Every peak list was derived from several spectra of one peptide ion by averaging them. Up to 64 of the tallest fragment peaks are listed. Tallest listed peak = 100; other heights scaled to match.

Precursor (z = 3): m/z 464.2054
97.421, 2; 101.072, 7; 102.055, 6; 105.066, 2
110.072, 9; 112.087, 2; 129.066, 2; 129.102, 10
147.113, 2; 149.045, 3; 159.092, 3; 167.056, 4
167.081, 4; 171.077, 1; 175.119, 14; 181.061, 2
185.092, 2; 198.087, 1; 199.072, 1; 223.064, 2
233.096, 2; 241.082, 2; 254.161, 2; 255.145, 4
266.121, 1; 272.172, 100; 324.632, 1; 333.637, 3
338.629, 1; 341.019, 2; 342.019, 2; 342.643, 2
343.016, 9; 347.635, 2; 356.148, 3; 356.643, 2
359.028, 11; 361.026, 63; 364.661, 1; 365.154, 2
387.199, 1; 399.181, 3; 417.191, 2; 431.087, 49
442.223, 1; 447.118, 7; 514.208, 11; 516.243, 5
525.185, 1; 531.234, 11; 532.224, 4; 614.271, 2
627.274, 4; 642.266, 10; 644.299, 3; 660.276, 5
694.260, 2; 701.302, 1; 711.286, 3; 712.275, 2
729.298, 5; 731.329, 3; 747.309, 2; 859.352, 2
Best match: EMRDQSQEDPR (confidence 0.99)
Chemical formula: C53H87N19O23S
Backbone bonds with an ion: 7 of 10
Source protein: Succinate--CoA ligase [ADP-forming] subunit beta (sucC, P0A836)
Location: 231-241
Protein's organism: Escherichia coli
Order taken from the database: E1-R3, D4-Q5
Explained peaks:
175.119 y1
272.172 y2
387.199 y3
516.243 y4
644.299 y5
731.329 y6
417.191 b3
660.276 b5
747.309 b6
254.161 y2-H2O
255.145 y2-NH3
627.274 y5-NH3
399.181 b3-H2O
514.208 b4-H2O
642.266 b5-H2O
729.298 b6-H2O
365.154 b6-H2O(2+)
102.055 a1
233.096 a2
531.234 internal MRDQ
101.072 imm Q
112.087 imm R-NH3

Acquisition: The sample comes from Escherichia coli. How were the ions fragmented? By HCD.